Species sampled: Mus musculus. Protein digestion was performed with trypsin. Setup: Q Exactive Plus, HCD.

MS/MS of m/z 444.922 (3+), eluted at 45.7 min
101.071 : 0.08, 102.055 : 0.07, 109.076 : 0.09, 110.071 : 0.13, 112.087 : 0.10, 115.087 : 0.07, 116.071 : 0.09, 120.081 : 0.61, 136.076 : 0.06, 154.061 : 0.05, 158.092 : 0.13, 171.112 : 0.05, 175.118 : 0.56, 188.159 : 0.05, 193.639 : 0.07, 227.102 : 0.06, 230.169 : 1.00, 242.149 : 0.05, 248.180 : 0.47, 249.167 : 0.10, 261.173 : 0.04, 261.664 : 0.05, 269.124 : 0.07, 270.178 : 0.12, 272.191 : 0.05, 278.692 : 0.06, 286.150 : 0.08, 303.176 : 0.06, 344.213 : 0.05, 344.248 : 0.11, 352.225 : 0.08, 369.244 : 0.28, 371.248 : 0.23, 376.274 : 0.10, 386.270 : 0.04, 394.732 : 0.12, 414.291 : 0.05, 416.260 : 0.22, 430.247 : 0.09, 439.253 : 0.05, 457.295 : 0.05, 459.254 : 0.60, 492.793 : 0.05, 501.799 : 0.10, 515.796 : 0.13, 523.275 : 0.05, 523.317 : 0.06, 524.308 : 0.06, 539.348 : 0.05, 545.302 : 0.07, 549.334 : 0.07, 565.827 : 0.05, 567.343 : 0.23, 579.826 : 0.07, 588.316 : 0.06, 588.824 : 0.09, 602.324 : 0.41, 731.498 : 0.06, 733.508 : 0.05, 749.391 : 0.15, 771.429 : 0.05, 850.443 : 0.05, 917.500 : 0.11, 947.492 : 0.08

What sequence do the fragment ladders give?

The precursor has m/z 444.922 and charge 3+, which gives a neutral mass of 1331.744 Da.

Reading from the C-terminal end, the y series starts at water plus a proton (19.018):
y1 175.118: +156.100 = R
y2 303.176: +128.058 = Q
y3 416.260: +113.084 = L/I
y4 545.302: +129.042 = E
y5 602.324: +57.022 = G
y6 749.391: +147.067 = F
y7 850.443: +101.052 = T
y8 947.492: +97.049 = P
Spacing between the final y ion and MH+: 385.26 = R with the terminal +229.16

The b series is read from the N-terminus and starts from a proton (1.007):
b1 386.270: +385.263 = R with the terminal +229.16
b? 917.500: +531.230 = a stretch of undetermined residues
Final b -> MH+ less water: 397.24 = a stretch of undetermined residues

The matching sequence is (+229.16)-RPTFGELQR, which has a calculated mass of 1331.751 Da. The mass differences alone cannot distinguish L from I.

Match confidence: secure
Peak identities: 101.071 -> imm. Q, 102.055 -> imm. E, 112.087 -> imm. R-NH3, 120.081 -> imm. F, 158.092 -> y1-NH3, 175.118 -> y1, 193.639 -> b1^2+, 230.169 -> intact tag, 242.149 -> internal LQ, 286.150 -> y2-NH3, 303.176 -> y2, 386.270 -> b1, 394.732 -> b5^2+, 416.260 -> y3, 459.254 -> b6^2+, 515.796 -> b7^2+, 545.302 -> y4, 567.343 -> b3-NH3, 579.826 -> b8^2+, 602.324 -> y5, 749.391 -> y6, 771.429 -> b5-NH3, 850.443 -> y7, 917.500 -> b6, 947.492 -> y8